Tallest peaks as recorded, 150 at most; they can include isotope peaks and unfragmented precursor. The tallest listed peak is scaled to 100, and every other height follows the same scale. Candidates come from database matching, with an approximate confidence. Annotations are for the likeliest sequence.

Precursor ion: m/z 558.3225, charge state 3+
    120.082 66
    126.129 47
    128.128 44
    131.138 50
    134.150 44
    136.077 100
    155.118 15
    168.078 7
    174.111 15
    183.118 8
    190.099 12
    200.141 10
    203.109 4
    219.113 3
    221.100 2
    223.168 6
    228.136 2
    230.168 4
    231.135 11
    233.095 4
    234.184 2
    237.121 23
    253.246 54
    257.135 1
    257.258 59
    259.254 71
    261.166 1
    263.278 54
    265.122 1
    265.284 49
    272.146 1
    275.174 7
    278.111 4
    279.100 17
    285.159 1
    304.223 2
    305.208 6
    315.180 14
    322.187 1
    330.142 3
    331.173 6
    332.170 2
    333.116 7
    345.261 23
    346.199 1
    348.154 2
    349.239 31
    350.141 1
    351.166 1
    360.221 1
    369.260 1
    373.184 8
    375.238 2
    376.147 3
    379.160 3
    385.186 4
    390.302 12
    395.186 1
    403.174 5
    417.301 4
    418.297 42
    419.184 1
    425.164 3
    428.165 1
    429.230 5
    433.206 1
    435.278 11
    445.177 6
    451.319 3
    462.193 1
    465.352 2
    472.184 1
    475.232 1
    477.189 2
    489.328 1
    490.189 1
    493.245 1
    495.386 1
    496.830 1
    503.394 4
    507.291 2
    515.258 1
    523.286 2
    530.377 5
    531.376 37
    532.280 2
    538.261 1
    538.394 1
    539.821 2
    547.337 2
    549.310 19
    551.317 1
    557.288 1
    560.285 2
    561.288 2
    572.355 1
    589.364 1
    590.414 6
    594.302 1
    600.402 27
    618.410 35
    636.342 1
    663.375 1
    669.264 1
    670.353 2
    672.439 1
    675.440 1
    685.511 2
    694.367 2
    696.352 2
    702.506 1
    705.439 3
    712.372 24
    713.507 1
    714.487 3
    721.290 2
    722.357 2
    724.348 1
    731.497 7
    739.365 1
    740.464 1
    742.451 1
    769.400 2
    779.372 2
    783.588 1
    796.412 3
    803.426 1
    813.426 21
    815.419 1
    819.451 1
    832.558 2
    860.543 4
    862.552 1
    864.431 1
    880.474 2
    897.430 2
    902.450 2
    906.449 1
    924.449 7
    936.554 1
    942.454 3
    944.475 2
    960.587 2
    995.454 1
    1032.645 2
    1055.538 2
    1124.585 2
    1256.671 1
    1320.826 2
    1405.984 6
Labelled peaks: 120.082 is immonium F, 126.129 is tag reporter, 128.128 is tag reporter, 131.138 is tag reporter, 134.150 is tag reporter, 136.077 is immonium Y, 322.187 is y2, 379.160 is int. TYN, 390.302 is a1, 418.297 is b1, 435.278 is y3, 503.394 is a2, 531.376 is b2, 532.280 is y4-NH3, 538.261 is int. YNLF, 549.310 is y4, 590.414 is a3, 600.402 is b3-H2O, 618.410 is b3, 712.372 is y5, 731.497 is b4, 796.412 is y6-NH3, 813.426 is y6, 860.543 is b5, 924.449 is y7-H2O, 942.454 is y7, 1055.538 is y8, 1124.585 is y9-H2O
Ranking:
1. [TMTpro]-IISLETYNLFR 99%
Modified residues: a TMTpro tag on the N-terminus
Formula: C72[13C]7H126N16[15N]2O21
Theoretical neutral mass: 1671.9520 Da
Precursor error: -3.8 ppm
Backbone bonds with an ion: 9 of 10
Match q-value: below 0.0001
Stretches of unproven order: F10-R11

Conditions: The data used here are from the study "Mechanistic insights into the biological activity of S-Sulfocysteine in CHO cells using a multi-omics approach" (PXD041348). Sample species: Cricetulus griseus. Conditions of this sample: run type: fraction series; strain: CHO-K1 GS; material: cells; extract: tryptic peptides, high pH reversed-phase fraction; fraction: fraction 4. The digestion used trypsin. Mass spectrometer: timsTOF Pro.